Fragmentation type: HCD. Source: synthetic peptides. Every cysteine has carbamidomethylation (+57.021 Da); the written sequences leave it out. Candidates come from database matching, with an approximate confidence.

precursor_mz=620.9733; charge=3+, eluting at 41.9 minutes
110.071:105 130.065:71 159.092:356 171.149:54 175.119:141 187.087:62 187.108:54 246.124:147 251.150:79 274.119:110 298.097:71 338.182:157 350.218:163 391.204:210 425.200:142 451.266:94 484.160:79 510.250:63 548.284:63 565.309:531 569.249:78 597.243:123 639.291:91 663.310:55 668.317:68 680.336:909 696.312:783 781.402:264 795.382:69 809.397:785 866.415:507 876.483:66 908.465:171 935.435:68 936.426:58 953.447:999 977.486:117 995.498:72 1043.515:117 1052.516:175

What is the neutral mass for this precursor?
Applying (m/z − 1.00728) × 3 yields 1859.898 Da.

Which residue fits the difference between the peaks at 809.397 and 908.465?
The step is 99.068; valine (V) has residue mass 99.068 and matches it.

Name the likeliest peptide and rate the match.
IVHCEGIVSWDNLYR
ID confidence: firm
Other possibilities: none in contention

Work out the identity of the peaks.
175.12  y1
338.18  y2
451.27  y3
565.31  y4
680.34  y5
866.42  y6
953.45  y7
1052.52  y8
350.22  b3
510.25  b4
639.29  b5
696.31  b6
809.40  b7
908.47  b8
995.50  b9
548.28  y4-17
663.31  y5-17
425.20  y6-17^2
935.44  y7-18
936.43  y7-17
977.49  b9-18
668.32  a6
781.40  a7
187.11  internal VS
246.12  internal SW-28
274.12  internal SW
298.10  internal HC
484.16  internal HCEG
110.07  immonium H
159.09  immonium W

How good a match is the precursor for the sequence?
The expected m/z is 620.9736, making the error -0.4 ppm.

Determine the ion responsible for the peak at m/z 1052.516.
Peak m/z 1052.516 -> y8: the last 8 residues (VSWDNLYR), charge 1+.